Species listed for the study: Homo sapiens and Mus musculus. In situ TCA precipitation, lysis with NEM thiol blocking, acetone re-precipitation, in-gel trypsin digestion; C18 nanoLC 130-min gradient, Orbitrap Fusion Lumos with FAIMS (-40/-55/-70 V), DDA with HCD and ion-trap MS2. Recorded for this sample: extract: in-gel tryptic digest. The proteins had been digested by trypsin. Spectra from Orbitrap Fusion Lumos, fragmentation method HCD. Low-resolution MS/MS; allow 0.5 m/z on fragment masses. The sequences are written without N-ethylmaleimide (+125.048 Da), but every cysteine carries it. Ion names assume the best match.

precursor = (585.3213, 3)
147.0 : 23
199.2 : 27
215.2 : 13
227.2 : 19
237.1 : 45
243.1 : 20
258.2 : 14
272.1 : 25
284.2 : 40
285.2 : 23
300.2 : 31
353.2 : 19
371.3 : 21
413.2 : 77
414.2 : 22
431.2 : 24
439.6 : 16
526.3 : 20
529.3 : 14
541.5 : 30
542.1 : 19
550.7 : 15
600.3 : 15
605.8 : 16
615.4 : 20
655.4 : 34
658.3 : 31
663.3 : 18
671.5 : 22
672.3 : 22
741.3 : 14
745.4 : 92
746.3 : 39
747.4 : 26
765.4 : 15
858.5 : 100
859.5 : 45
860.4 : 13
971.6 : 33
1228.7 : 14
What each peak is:
  147.0 y1
  272.1 a2
  284.2 y2
  300.2 b2
  413.2 b3
  431.2 y3
  526.3 b4
  541.5 y9-H2O++
  550.7 y9++
  605.8 b10++ or y10-H2O++
  655.4 b5
  658.3 y5
  671.5 y11++
  745.4 y6
  746.3 y6 isotope
  765.4 b6-H2O
  858.5 y7
  859.5 y7 isotope
  971.6 y8
  1228.7 y10
Assignment: (ac)-QEIIEQLLSNIFHK
Estimated confidence: high, 90%
Other contenders: none close
Modified residues: acetylation on the N-terminus
Chemical formula: C80H128N20O24
Calculated mass: 1752.9410 Da
Precursor mass error: +0.6 ppm
Matched intensity: 64%
Cleavages seen: 11 of 13
Precursor neutral mass: 1752.942 Da